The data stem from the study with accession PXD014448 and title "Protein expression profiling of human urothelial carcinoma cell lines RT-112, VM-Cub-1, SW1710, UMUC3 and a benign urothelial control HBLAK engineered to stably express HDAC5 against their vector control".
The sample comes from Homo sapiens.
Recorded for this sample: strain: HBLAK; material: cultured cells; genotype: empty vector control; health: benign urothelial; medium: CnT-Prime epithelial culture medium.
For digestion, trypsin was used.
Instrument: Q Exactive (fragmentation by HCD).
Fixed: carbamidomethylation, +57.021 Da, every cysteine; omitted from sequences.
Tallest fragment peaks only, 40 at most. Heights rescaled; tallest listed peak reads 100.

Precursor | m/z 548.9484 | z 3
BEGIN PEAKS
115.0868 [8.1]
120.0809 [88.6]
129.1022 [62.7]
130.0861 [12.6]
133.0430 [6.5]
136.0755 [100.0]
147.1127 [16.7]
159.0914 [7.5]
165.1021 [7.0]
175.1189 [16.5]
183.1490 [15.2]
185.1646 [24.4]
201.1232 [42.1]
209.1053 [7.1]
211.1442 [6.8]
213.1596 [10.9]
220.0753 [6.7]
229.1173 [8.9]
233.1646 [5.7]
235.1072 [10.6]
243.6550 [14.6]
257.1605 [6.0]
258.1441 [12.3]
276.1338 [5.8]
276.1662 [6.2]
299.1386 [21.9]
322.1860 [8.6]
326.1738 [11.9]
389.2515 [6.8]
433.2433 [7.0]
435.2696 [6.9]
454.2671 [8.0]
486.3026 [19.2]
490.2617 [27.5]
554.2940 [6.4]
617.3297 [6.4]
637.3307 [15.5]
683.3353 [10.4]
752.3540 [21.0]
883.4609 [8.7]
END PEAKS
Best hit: YYKVEPLDFGGTQK
Certainty: almost certain, 99%
PTMs: none
Chemical formula: C77H113N17O23
Mass error: +2.3 ppm
Cleavages seen: 7 of 13
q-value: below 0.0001
Source protein: Beta-hexosaminidase subunit beta (HEXB, P07686)
Residues: 463-476
Species: Homo sapiens
Neutral mass: 1643.823 Da
Residues the ladder does not order: Y1-V4, P6-L7, G11-Q13
Identified fragments: 120.0809 is immonium F | 129.1022 is y1-H2O | 130.0861 is y1-NH3 | 136.0755 is immonium Y | 147.1127 is y1 | 183.1490 is internal-PL-CO | 201.1232 is internal-VE-CO | 211.1442 is internal-PL | 229.1173 is internal-VE | 257.1605 is y2-H2O | 258.1441 is y2-NH3 | 299.1386 is a2 | 433.2433 is y4 | 454.2671 is internal-KVEP | 490.2617 is y5 | 554.2940 is b4 | 637.3307 is y6 | 683.3353 is b5 | 752.3540 is y7